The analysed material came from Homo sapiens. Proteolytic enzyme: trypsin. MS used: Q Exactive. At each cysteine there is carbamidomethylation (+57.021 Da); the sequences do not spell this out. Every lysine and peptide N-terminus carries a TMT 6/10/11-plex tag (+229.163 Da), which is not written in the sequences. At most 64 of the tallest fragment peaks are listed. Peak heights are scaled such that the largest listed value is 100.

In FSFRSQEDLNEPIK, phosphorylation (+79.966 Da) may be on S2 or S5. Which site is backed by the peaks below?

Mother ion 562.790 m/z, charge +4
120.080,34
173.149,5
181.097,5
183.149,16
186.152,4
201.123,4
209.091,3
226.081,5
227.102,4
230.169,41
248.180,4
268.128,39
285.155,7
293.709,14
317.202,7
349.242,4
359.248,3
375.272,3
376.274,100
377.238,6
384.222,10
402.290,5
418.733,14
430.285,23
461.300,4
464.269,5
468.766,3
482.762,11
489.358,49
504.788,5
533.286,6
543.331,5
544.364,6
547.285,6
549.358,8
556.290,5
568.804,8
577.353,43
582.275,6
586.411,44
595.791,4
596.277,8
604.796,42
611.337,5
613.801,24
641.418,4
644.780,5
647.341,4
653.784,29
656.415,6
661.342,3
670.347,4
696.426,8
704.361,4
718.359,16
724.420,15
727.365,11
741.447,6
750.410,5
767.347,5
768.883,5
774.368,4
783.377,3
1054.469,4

Placement on S5 fits b4++ at 384.222, b2 at 464.269 and b3 at 611.337; placement on S2 does not. Site = S5; peptide = FSFRS(ph)QEDLNEPIK.

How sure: firm
Fragment assignments: 120.080 -> F immonium | 209.091 -> int(EP-H2O) | 227.102 -> int(EP) | 230.169 -> intact tag | 293.709 -> y3++ | 349.242 -> a1 | 359.248 -> y1-NH3 | 376.274 -> y1 | 377.238 -> b1 | 384.222 -> b4++ | 418.733 -> b5-H3PO4++ | 464.269 -> b2 | 482.762 -> b6-H3PO4++ | 489.358 -> y2 | 547.285 -> b7-H3PO4++ | 586.411 -> y3 | 596.277 -> b7++ | 604.796 -> b8-H3PO4++ | 611.337 -> b3 | 644.780 -> b8-H2O++ | 653.784 -> b8++ | 661.342 -> b9-H3PO4++ | 718.359 -> b10-H3PO4++ | 750.410 -> b4-NH3 | 767.347 -> b10++